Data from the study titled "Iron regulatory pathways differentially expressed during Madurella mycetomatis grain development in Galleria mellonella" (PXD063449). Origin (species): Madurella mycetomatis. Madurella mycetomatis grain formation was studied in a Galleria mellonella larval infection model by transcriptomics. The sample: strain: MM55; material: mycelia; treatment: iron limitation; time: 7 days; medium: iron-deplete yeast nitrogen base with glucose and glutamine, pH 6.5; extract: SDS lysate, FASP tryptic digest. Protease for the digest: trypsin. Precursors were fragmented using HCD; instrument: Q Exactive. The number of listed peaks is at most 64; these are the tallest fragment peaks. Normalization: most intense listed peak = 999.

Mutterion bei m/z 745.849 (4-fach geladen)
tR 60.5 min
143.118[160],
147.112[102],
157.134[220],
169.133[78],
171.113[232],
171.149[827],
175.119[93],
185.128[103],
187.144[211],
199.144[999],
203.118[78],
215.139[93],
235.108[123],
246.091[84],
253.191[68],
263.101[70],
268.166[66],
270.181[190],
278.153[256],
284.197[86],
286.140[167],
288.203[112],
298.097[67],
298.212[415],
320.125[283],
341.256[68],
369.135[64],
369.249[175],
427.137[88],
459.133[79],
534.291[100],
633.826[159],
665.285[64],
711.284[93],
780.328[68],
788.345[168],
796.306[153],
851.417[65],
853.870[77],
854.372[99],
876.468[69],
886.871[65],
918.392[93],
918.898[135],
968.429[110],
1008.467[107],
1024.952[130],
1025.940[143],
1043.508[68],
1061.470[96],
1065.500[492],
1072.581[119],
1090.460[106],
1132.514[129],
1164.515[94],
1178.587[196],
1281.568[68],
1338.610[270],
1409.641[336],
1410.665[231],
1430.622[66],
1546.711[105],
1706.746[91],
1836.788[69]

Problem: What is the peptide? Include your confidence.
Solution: VVVAIGDFMNVEC[Carbamidomethyl]HAC[Carbamidomethyl]IGGTSVRDDMK
Confidence in the match: 0.99
Next best: none close

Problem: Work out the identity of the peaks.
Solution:
199.144,b2
171.149,a2
1065.500,y10
298.212,b3
1409.641,y13
320.125,int(GDF)
1338.610,y12
278.153,y2
171.113,int(VA)
157.134,int(AI-28)
1178.587,y11
270.181,int(VVA)
369.249,b4
286.140,int(IGD)
143.118,int(VA-28)
918.898,y16(2+) 13C
1024.952,y18(2+)
235.108,int(DF-28)
1008.467,y9
1090.460,y19(2+)
1546.711,y14
185.128,int(AI)
147.112,y1
854.372,y15(2+) 13C
918.392,y16(2+)
1706.746,y15
427.137,int(EC[Carbamidomethyl]H)
284.197,int(VAI)
246.091,y4-17(2+)
853.870,y15(2+)
263.101,int(DF)
341.256,a4
298.097,int(C[Carbamidomethyl]H)
369.135,int(C[Carbamidomethyl]HA)

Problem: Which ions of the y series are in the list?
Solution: y1, y2, y9, y10, y11, y12, y13, y14, y15, y16, y18 and y19.

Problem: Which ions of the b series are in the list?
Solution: b2, b3 and b4.

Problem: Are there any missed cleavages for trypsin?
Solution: The enzyme failed to cut after R23, giving a count of 1.

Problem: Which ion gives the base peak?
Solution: m/z 199.144 is due to b2, that is, the first 2 residues (VV), charge 1+.